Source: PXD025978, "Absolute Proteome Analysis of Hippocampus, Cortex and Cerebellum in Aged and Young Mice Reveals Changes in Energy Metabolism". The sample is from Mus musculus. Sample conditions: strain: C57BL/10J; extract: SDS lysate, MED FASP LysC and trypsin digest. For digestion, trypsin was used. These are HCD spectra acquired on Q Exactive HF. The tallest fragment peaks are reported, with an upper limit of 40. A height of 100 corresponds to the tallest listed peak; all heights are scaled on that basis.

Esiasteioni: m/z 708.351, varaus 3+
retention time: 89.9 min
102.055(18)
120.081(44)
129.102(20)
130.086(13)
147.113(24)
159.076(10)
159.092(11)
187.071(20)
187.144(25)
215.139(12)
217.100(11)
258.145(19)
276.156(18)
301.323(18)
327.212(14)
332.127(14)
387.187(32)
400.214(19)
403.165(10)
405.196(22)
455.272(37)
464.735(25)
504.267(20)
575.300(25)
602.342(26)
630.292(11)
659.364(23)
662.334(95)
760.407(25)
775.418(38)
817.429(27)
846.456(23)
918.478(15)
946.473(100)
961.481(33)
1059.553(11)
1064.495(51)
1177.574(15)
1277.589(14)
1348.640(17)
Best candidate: RAVQFGTGELCDAISAVEEK
Conf.: 0.99
Matched intensity: 93%
Protein: KIF-binding protein (Kifbp, Q6ZPU9)
Residues: 357-376
Taxon: Mus musculus
Residues the ladder does not order: R1-V3
Identified fragments: y1 +K 147.113; y2 +E 276.156; y3 +E 405.196; y4 +V 504.267; y5 +A 575.300; y6 +S 662.334; y7 +I 775.418; y8 +A 846.456; y9 +D 961.481; y10 +C 1064.495; y11 +L 1177.574; b3 +RAV 327.212; b4 +Q 455.272; b5 +F 602.342; b6 +G 659.364; b7 +T 760.407; b8 +G 817.429; b9 +E 946.473; b10 +L 1059.553; b12 +CD 1277.589; b13 +A 1348.640; y1-H2O 129.102; y1-NH3 130.086; y2-H2O 258.145; y3-H2O 387.187; b8-H2O²⁺ 400.214; b9-H2O²⁺ 464.735; b12-H2O²⁺ 630.292; a9 918.478; int(GT) 159.076; int(GE) 187.071; int(LC) 217.100; int(LCD) 332.127; int(GELC) 403.165; Imm-E 102.055; Imm-F 120.081